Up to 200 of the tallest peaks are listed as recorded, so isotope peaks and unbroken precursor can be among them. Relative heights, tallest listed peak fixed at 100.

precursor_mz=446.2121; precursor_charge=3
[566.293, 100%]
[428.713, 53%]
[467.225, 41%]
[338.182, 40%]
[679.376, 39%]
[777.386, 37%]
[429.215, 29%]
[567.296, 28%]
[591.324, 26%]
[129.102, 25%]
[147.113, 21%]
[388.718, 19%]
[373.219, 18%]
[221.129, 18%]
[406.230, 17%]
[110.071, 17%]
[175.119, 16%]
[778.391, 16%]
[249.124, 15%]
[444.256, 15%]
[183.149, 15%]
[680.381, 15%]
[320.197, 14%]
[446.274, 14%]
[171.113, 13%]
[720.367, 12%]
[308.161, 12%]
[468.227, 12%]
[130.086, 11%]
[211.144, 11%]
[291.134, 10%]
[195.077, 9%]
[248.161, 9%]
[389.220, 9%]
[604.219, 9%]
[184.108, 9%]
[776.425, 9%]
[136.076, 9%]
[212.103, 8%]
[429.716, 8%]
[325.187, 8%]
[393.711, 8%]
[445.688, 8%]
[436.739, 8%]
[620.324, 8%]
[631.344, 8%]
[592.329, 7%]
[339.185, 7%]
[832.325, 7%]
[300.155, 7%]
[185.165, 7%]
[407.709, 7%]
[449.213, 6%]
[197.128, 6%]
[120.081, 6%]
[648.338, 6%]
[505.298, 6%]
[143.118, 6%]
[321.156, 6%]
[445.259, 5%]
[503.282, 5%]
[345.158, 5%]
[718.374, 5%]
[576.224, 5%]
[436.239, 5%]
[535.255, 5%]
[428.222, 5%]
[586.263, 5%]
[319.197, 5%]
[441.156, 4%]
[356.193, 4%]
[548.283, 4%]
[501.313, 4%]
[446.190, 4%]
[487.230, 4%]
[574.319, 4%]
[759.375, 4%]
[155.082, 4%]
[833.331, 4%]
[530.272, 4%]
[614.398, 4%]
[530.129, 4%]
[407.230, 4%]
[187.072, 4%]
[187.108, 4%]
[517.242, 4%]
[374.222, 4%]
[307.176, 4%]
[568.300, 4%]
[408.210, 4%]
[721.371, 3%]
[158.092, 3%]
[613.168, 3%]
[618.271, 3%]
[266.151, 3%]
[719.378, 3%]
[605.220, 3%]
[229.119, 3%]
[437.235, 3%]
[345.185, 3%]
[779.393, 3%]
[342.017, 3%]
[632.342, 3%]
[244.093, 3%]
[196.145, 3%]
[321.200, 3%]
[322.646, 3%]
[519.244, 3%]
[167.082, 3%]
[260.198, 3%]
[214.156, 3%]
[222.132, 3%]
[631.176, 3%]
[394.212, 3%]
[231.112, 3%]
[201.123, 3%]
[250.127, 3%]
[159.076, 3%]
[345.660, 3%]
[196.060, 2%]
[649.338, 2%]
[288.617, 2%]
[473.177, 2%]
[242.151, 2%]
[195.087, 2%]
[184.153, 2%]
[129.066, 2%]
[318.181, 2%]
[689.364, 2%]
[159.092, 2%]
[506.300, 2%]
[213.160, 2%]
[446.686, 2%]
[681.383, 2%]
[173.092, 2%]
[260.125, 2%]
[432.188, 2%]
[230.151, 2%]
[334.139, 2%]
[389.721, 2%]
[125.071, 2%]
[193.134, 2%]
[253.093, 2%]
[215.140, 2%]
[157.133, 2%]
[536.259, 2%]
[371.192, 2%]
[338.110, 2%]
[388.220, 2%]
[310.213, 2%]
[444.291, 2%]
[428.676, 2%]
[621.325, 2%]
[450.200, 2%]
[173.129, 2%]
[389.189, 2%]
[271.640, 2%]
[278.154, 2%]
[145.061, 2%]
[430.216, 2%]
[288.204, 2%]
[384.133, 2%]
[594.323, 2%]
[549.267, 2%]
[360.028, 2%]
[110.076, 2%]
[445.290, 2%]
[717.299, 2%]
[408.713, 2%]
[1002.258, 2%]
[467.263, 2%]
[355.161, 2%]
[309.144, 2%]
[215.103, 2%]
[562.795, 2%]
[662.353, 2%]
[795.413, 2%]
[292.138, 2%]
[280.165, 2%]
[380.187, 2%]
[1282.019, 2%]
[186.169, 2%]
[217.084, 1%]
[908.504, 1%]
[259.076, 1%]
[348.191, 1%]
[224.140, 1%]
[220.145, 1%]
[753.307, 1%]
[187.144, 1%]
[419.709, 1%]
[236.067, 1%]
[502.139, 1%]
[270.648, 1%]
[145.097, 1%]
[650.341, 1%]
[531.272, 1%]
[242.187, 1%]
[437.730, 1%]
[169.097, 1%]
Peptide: MDHGYLDVSATK [0.90]
Calculated mass: 1335.6129 Da | Error: +1.2 ppm | Explained intensity: 13% | Observed mass: 1335.614 Da | Order taken from the database: M1-H3
Assignments: 110.071 = imm H, 129.102 = y1-H2O, 130.086 = y1-NH3, 136.076 = imm Y, 147.113 = y1, 230.151 = y2-H2O, 248.161 = y2, 319.197 = y3, 384.133 = b3, 388.220 = y4-H2O, 406.230 = y4, 407.230 = y4 isotope, 441.156 = b4, 505.298 = y5, 506.300 = y5 isotope, 576.224 = a5, 604.219 = b5, 605.220 = b5 isotope, 620.324 = y6, 621.325 = y6 isotope, 717.299 = b6, 832.325 = b7, 833.331 = b7 isotope

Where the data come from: Proteolytic enzyme: trypsin. Run on Orbitrap Exploris 480, fragmented with HCD.